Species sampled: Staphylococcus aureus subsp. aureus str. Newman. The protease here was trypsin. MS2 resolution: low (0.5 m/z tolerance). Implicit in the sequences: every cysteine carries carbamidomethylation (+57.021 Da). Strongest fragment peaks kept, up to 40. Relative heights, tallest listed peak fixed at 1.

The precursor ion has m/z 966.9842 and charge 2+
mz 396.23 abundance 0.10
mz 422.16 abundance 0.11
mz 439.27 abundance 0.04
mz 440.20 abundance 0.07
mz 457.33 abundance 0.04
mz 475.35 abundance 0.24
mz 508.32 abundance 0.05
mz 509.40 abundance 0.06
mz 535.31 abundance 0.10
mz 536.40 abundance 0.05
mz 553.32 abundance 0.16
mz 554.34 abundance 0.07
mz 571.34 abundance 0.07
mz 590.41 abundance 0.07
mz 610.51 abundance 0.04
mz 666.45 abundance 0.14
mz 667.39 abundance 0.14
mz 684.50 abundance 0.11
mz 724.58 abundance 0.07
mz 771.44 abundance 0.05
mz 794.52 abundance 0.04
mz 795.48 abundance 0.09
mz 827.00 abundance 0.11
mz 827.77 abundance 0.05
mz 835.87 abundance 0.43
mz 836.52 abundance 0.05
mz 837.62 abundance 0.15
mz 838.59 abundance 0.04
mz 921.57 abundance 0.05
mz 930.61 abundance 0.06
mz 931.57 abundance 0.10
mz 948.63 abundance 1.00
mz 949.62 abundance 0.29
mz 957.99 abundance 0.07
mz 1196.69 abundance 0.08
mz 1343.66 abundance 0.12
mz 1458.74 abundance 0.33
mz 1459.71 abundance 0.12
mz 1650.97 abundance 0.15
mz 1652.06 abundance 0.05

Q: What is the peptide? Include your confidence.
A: {"FDENACVIIR(+10)DDK(+8)GPR(+10)": "99%"}

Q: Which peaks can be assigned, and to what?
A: 475.35: y4 | 590.41: y5 | 1196.69: y10 | 771.44: y13++ | 835.87: y14++ | 1343.66: b11 | 1458.74: b12 | 457.33: y4-H2O | 931.57: b8-H2O | 921.57: a8 | 957.99: precursor-H2O++ | 1459.71: b12 M+1

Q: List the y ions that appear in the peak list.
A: y4, y5, y10, y13 and y14.